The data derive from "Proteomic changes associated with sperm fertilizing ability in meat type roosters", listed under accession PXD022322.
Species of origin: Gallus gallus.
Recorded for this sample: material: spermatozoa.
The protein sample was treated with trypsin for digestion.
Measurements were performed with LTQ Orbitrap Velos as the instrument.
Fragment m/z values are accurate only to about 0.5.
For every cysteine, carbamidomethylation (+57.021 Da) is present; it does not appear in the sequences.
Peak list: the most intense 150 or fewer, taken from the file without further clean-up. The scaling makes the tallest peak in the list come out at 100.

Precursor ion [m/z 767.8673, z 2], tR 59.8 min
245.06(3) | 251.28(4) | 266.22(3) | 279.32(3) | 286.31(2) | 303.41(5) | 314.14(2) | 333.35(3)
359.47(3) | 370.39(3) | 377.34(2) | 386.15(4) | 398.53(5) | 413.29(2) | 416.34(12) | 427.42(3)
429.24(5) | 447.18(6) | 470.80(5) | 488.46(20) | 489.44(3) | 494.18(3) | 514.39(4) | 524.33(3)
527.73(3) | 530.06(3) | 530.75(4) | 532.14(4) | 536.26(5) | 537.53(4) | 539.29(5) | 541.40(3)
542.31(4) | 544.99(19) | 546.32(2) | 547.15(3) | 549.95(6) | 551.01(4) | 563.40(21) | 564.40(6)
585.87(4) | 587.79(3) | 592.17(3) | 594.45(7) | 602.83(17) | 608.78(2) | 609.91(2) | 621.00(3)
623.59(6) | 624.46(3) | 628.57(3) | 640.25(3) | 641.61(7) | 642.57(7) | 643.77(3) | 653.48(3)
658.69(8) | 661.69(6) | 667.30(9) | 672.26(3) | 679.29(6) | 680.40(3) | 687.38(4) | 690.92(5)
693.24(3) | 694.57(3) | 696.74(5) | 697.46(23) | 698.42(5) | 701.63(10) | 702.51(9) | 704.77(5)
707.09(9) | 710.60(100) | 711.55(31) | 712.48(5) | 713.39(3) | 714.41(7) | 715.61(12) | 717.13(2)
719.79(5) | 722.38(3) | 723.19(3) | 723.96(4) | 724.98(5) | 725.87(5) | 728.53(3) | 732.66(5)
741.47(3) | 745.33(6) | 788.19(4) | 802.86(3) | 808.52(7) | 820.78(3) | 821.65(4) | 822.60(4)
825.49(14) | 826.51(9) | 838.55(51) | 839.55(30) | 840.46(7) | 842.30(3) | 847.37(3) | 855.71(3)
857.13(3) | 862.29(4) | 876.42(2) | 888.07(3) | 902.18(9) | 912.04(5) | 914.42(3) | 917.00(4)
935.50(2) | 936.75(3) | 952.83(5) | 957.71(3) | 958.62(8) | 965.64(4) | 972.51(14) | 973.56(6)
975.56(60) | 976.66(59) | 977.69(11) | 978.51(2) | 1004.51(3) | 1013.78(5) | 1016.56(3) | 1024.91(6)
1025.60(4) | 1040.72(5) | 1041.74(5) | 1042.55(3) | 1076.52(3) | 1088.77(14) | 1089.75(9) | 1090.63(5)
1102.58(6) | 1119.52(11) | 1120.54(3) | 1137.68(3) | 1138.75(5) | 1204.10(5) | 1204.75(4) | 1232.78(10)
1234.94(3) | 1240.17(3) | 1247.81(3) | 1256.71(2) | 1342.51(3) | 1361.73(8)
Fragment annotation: y3 (416.34) | y4 (563.40) | y6 (838.55) | y7 (975.56) | y7++ (488.46) | y8 (1088.77) | y8++ (544.99) | y10++ (667.30) | b4 (447.18) | b6 (697.46) | b7 (825.49) | b8 (972.51) | b9 (1119.52) | b10 (1232.78) | y7-NH3 (958.62) | y11-H2O++ (701.63) | b3-H2O (314.14) | b4-H2O (429.24) | b5-H2O (542.31) | b9-NH3 (1102.58) | y5 or y11++ (710.60) | y4 M+1 (564.40) | b6 M+1 (698.42) | b7 M+1 (826.51) | y6 M+1 (839.55) | b8 M+1 (973.56) | y8 M+1 (1089.75) | b9 M+1 (1120.54)
Peptide: DSEDIHQFFLQR, probability 99%
Formula: C68H99N19O22
Monoisotopic mass: 1533.7212 Da
Error: -0.8 ppm
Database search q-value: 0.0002
Species: Gallus gallus
Residues whose order the peaks leave open: D1-S2, E3-D4, Q11-R12